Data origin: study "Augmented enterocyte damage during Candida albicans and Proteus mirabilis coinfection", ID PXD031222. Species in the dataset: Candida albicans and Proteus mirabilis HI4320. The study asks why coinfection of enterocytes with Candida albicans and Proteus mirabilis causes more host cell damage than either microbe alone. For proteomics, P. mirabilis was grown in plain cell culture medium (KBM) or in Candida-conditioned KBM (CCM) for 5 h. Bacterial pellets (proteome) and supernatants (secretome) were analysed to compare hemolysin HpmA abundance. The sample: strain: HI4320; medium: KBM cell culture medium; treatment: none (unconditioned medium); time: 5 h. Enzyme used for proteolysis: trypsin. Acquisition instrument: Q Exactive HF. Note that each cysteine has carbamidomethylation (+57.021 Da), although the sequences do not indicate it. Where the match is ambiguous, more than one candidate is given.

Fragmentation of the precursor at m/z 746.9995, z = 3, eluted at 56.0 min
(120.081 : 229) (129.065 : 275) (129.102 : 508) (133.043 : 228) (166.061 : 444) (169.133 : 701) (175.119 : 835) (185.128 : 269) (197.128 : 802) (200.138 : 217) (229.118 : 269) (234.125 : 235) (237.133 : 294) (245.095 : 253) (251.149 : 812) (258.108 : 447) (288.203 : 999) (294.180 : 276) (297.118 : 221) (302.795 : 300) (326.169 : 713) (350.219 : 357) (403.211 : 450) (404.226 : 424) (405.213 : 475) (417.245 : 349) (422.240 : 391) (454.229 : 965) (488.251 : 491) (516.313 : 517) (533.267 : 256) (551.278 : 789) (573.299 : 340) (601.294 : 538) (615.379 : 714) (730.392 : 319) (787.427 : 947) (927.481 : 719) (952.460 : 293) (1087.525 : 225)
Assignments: y1 +R at 175.119 | y2 +I at 288.203 | y3 +E at 417.245 | y4 +V at 516.313 | y5 +V at 615.379 | y7 +GD at 787.427 | b2 +LH at 251.149 | b3 +V at 350.219 | y10-CH4SO at 1087.525 | imm(C(cam)) at 133.043
Likeliest peptide: LHVHDENNECGM(+15.99)GDVVEIR [90%]
Formula: C90H143N29O34S2; Intensity explained: 32%; Cleavages seen: 8 of 18; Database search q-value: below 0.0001; From protein: Small ribosomal subunit protein uS17 (rpsQ, B4F1J3); Residues: 44-62; Species: Proteus mirabilis